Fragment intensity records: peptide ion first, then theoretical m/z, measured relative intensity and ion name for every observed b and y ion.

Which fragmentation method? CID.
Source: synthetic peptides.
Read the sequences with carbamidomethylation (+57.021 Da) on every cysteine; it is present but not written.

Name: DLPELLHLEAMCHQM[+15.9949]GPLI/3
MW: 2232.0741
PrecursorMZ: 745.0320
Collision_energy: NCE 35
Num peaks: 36
229.118 1 b2
245.186 1 y2
342.239 3 y3
399.260 5 y4
455.214 1 b4
486.225 2 y8(2+)
530.787 2 b9(2+)
546.296 2 y5
551.746 2 y9(2+)
566.306 4 b10(2+)
568.298 2 b5
587.264 9 y10(2+)
631.826 23 b11(2+)
651.786 3 y11(2+)
674.354 5 y6
681.382 6 b6
708.328 9 y12(2+)
711.841 9 b12(2+)
776.857 2 y13(2+)
780.371 3 b13(2+)
811.413 3 y7
818.441 3 b7
833.399 4 y14(2+)
844.400 11 b14(2+)
889.941 3 y15(2+)
917.918 38 b15(2+)
931.525 3 b8
946.429 57 b16(2+)
954.462 3 y16(2+)
971.444 2 y8
994.955 6 b17(2+)
1002.989 28 y17(2+)
1051.497 100 b18(2+)
1060.567 6 b9
1102.484 1 y9
1131.604 2 b10

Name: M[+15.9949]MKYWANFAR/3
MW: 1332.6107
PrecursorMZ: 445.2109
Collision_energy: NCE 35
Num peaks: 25
175.119 6 y1
197.116 6 y3(2+)
204.093 3 b3(2+)
246.156 25 y2
254.137 21 y4(2+)
285.624 2 b4(2+)
289.656 19 y5(2+)
378.664 92 b5(2+)
382.696 8 y6(2+)
393.224 41 y3
407.178 15 b3
414.183 89 b6(2+)
464.227 8 y7(2+)
471.204 28 b7(2+)
507.267 100 y4
528.275 3 y8(2+)
544.738 31 b8(2+)
570.241 19 b4
578.305 36 y5
580.257 12 b9(2+)
593.795 5 y9(2+)
756.321 29 b5
764.384 1 y6
827.358 14 b6
941.401 3 b7

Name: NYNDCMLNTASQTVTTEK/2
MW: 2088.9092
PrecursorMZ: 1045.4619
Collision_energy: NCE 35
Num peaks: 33
377.203 9 y3
478.251 41 y4
482.751 8 y9(2+)
507.183 6 b4
577.319 12 y5
667.214 6 b5
678.367 30 y6
792.374 3 y14(2+)
798.255 14 b6
806.425 16 y7
849.887 3 y15(2+)
893.457 77 y8
906.909 12 y16(2+)
911.339 27 b7
964.495 45 y9
988.440 8 y17(2+)
1025.381 11 b8
1065.542 44 y10
1126.429 11 b9
1179.585 100 y11
1197.466 14 b10
1284.498 5 b11
1292.669 42 y12
1412.557 11 b12
1423.710 17 y13
1513.605 5 b13
1583.740 14 y14
1612.673 12 b14
1698.767 11 y15
1713.721 6 b15
1812.810 3 y16
1814.768 3 b16
1943.811 3 b17

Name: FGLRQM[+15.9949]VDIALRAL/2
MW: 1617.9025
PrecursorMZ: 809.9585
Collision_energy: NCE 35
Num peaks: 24
359.240 2 y3
472.324 2 y4
474.282 5 b4
482.239 1 b8(2+)
538.781 2 b9(2+)
543.361 7 y5
573.321 1 y10(2+)
574.300 5 b10(2+)
602.341 2 b5
651.372 1 y11(2+)
656.445 100 y6
708.893 15 b12(2+)
736.424 3 y13(2+)
744.411 17 b13(2+)
749.376 2 b6
771.472 6 y7
848.445 2 b7
870.541 3 y8
963.472 54 b8
1017.576 2 y9
1076.556 4 b9
1145.635 4 y10
1147.593 4 b10
1260.677 2 b11

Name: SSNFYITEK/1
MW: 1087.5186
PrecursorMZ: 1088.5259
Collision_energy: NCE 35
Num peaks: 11
377.203 100 y3
436.183 28 b4
490.287 89 y4
599.246 77 b5
653.350 95 y5
712.330 63 b6
800.419 55 y6
813.378 44 b7
914.462 50 y7
942.420 49 b8
1001.494 7 y8

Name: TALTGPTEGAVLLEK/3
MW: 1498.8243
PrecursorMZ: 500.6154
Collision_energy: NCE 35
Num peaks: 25
173.092 14 b2
251.665 10 y4(2+)
276.155 24 y2
286.176 5 b3
301.200 29 y5(2+)
336.718 14 y6(2+)
365.229 48 y7(2+)
387.224 10 b4
389.239 76 y3
429.750 24 y8(2+)
444.245 38 b5
480.274 19 y9(2+)
502.324 10 y4
528.800 14 y10(2+)
557.311 19 y11(2+)
601.392 100 y5
607.835 10 y12(2+)
642.346 10 b7
664.377 19 y13(2+)
672.429 29 y6
729.451 95 y7
771.388 14 b8
828.410 10 b9
858.493 14 y8
899.447 10 b10

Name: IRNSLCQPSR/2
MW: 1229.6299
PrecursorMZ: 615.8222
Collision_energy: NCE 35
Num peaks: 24
175.119 5 y1
262.151 2 y2
270.192 16 b2
324.150 7 y5(2+)
359.204 41 y3
372.695 1 b6(2+)
384.235 7 b3
424.208 1 y7(2+)
436.724 7 b7(2+)
471.267 9 b4
481.230 1 y8(2+)
485.250 2 b8(2+)
487.262 17 y4
528.766 4 b9(2+)
559.280 16 y9(2+)
584.352 45 b5
647.293 44 y5
744.382 22 b6
760.377 25 y6
847.409 37 y7
872.441 96 b7
961.452 100 y8
969.493 3 b8
1056.526 27 b9

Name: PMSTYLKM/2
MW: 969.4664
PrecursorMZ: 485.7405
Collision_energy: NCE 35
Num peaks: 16
150.058 7 y1
229.101 29 b2
278.153 20 y2
316.133 8 b3
371.694 4 y6(2+)
391.237 7 y3
411.215 6 b7(2+)
417.180 2 b4
437.214 5 y7(2+)
554.301 6 y4
580.244 12 b5
655.348 12 y5
693.328 51 b6
742.380 100 y6
821.423 23 b7
873.421 16 y7

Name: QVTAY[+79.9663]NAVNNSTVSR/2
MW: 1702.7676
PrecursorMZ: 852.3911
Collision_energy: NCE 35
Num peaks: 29
262.151 13 y2
329.182 1 b3
361.219 7 y3
400.219 1 b4
462.267 12 y4
531.270 2 y10(2+)
549.299 20 y5
643.249 5 b5
652.785 3 y11(2+)
663.342 25 y6
688.304 6 y12(2+)
738.828 35 y13(2+)
757.292 4 b6
777.385 100 y7
788.362 9 y14(2+)
828.329 8 b7
876.453 38 y8
927.397 16 b8
947.490 21 y9
1041.440 5 b9
1061.533 36 y10
1155.483 5 b10
1242.515 2 b11
1304.563 20 y11
1343.563 2 b12
1375.600 10 y12
1442.631 9 b13
1476.648 21 y13
1529.663 3 b14

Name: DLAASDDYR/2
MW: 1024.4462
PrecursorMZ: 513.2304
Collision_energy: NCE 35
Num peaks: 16
175.119 2 y1
229.118 48 b2
284.622 4 y4(2+)
300.155 53 b3
338.182 13 y2
371.193 41 b4
399.175 22 y7(2+)
453.209 4 y3
458.225 11 b5
568.236 19 y4
573.251 2 b6
655.268 83 y5
688.278 9 b7
726.305 81 y6
797.342 100 y7
851.342 2 b8

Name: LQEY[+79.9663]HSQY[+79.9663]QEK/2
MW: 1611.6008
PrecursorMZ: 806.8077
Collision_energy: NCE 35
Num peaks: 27
242.150 11 b2
276.155 11 y2
371.193 13 b3
388.155 1 y5(2+)
404.214 11 y3
419.660 19 b6(2+)
483.689 8 b7(2+)
500.200 8 y7(2+)
605.204 11 b8(2+)
614.222 45 b4
621.715 38 y8(2+)
647.244 61 y4
669.234 30 b9(2+)
686.236 45 y9(2+)
733.755 34 b10(2+)
750.266 20 y10(2+)
751.281 63 b5
775.302 51 y5
838.313 20 b6
862.334 100 y6
966.372 42 b7
999.393 87 y7
1209.401 51 b8
1242.423 38 y8
1337.460 41 b9
1371.465 17 y9
1466.503 37 b10

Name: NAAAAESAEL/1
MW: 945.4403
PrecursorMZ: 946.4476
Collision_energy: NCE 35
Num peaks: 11
328.162 1 b4
399.199 2 b5
528.241 14 b6
548.256 6 y5
615.273 10 b7
619.293 6 y6
686.310 26 b8
690.330 5 y7
761.368 8 y8
815.353 100 b9
832.405 2 y9